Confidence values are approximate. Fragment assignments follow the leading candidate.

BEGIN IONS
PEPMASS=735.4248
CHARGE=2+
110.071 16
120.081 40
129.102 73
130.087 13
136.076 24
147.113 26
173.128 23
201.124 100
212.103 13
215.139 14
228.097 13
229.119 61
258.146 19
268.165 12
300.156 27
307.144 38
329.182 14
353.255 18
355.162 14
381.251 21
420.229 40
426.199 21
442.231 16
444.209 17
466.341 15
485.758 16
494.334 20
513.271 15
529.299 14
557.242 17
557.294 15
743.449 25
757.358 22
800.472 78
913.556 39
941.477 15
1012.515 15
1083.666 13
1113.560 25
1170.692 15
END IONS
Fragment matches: none made
Likeliest peptide: none found
Measured neutral mass: 1468.835 Da

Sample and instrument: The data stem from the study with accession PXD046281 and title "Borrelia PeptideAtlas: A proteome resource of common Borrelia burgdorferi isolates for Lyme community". The sample comes from Borreliella burgdorferi. The sample: run type: fraction series; strain: B31-5A4; extract: total proteome, high pH reversed-phase fractionation; fraction: fraction 13.